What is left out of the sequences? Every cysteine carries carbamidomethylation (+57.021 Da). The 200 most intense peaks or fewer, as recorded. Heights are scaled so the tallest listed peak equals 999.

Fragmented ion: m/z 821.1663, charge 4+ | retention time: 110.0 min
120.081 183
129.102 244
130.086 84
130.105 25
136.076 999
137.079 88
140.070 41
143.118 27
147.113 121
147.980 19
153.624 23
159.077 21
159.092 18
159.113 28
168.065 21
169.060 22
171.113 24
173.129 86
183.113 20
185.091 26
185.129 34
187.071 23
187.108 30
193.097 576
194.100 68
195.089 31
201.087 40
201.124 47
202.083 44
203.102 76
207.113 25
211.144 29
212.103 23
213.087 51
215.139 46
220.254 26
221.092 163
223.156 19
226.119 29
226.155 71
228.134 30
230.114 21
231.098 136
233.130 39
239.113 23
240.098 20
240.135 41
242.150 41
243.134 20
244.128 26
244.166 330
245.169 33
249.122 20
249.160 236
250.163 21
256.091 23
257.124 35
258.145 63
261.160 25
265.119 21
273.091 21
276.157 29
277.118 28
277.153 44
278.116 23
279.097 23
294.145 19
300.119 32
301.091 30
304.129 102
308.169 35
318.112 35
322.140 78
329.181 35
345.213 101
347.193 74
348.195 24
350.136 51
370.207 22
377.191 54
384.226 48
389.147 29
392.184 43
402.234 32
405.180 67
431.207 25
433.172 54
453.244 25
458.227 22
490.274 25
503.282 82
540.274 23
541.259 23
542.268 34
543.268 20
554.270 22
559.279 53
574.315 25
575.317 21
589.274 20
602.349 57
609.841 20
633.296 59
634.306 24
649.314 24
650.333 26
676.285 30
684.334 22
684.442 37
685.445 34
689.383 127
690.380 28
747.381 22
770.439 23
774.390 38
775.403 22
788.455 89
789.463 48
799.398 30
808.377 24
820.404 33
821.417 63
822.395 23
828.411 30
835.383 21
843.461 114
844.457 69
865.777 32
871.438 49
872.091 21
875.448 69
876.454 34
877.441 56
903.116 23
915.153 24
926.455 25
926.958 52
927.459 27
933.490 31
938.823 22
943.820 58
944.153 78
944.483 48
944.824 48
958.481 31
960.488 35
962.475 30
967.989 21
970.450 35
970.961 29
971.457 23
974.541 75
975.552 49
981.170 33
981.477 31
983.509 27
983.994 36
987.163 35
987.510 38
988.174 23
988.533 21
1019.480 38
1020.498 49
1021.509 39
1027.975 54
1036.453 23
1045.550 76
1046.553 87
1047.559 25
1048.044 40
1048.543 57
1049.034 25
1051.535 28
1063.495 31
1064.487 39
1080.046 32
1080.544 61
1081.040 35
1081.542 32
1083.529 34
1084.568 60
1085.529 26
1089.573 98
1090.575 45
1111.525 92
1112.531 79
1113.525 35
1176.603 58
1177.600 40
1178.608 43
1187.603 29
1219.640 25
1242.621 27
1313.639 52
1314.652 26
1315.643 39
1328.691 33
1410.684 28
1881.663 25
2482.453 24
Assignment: GYTESLQQTIGHIVM(+15.99)ICDKDSVVSVTGTPK selected as M+2
How sure: strong, 95%
Formula: C140H231N37O49S2
Calculated mass: 3278.6163 Da
Explained intensity: 55%
Backbone bonds with an ion: 16 of 29
Neutral mass: 3280.636 Da (M+2 peak)
Order taken from the database: G1-Y2, S5-I10, H12-I13, V14-K19, S21-V22
Identified fragments: y1 +K at 147.113 | y2 +P at 244.166 | y3 +T at 345.213 | y4 +G at 402.234 | y5 +T at 503.282 | y6 +V at 602.349 | y7 +S at 689.383 | y8 +V at 788.455 | y10 +SV at 974.541 | y11 +D at 1089.573 | y17 2+ at 926.455 | y19 2+ +HI at 1051.535 | y20 2+ +G at 1080.046 | y26 3+ at 943.820 | b2 +GY at 221.092 | b3 +T at 322.140 | y1-H2O at 129.102 | y1-NH3 at 130.086 | y2-H2O at 226.155 | y4-H2O at 384.226 | y8-H2O at 770.439 | y20-CH4SO 2+ at 1048.044 | y22-NH3 2+ at 1178.608 | y23-NH3 2+ at 1242.621 | b3-H2O at 304.129 | b4-H2O at 433.172 | b12-H2O 2+ at 649.314 | a2 at 193.097 | a3 at 294.145 | internal IG-CO at 143.118 | internal TG at 159.077 | internal SV-CO at 159.113 | internal IG at 171.113 | internal SL-CO at 173.129 | internal SL-H2O at 183.113 | internal SV at 187.108 | internal GH at 195.089 | internal SL at 201.124 | internal TE-CO at 203.102 | internal QT-H2O at 212.103 | internal TE-H2O at 213.087 | internal TI at 215.139 | internal QT at 230.114 | internal TE at 231.098 | internal VTG-H2O at 240.135 | internal LQ at 242.150 | internal DK at 244.128 | internal QQ at 257.124 | internal VTG at 258.145 | internal YT at 265.119 | internal IGH at 308.169 | internal SLQ at 329.181 | internal LQQ at 370.207 | internal ICD at 389.147 | internal ESLQ at 458.227 | imm Y at 136.076 | y1-H2O M+1 at 130.105 | imm Y M+1 at 137.079 | a2 M+1 at 194.100 | y2 M+1 at 245.169 | y7 M+1 at 690.380 | y8 M+1 at 789.463 | y17 2+ M+1 at 926.958 | y17 2+ M+2 at 927.459 | y26 3+ M+1 at 944.153 | y26 3+ M+2 at 944.483 | y26 3+ M+3 at 944.824 | y10 M+1 at 975.552 | y20-CH4SO 2+ M+1 at 1048.543 | y20 2+ M+1 at 1080.544 | y20 2+ M+2 at 1081.040 | y20 2+ M+3 at 1081.542 | y11 M+1 at 1090.575

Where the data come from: Experimental condition: organism: Clostridium kluyveri-dominated enrichment culture; material: cell pellet; medium: mineral medium. The sample was digested using trypsin. Instrument: Q Exactive (fragmentation by HCD).